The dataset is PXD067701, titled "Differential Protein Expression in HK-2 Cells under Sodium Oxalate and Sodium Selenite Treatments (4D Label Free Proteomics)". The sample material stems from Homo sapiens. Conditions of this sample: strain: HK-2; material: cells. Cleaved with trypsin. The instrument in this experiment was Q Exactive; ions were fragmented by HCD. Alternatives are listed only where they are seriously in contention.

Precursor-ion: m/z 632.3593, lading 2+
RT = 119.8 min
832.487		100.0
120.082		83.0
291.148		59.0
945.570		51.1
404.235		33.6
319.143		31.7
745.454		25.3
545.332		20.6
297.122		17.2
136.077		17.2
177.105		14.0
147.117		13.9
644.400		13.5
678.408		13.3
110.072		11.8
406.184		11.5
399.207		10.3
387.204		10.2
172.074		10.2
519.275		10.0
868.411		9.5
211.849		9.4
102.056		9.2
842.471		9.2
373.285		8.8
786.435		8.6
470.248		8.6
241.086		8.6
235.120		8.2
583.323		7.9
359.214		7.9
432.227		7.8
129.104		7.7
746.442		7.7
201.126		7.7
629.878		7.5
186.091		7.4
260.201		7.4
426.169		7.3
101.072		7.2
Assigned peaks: immonium F 120.082, y1-H2O+ 129.104, y1+ 147.117, b3+ 172.074, int LS 201.126, y2+ 260.201, a4+ 291.148, b4+ 319.143, y3+ 373.285, a5+ 404.235, b5+ 432.227, y5+ 545.332, y6+ 644.400, y7+ 745.454, y8+ 832.487, y9+ 945.570
Best candidate: GGGFLSTVGDLLK
Estimated probability: 99%
Mods: none
Chemical formula: C57H94N14O18
Calculated mass: 1262.6871 Da
Matched intensity: 67%
Cleavages seen: 9 of 12
Source protein: Serine beta-lactamase-like protein LACTB, mitochondrial (LACTB, P83111)
Residues: 397-409
Organism: Homo sapiens
Observed mass: 1262.704 Da
Specificity: one end was not made by the enzyme
Order not shown by the fragments: G9-D10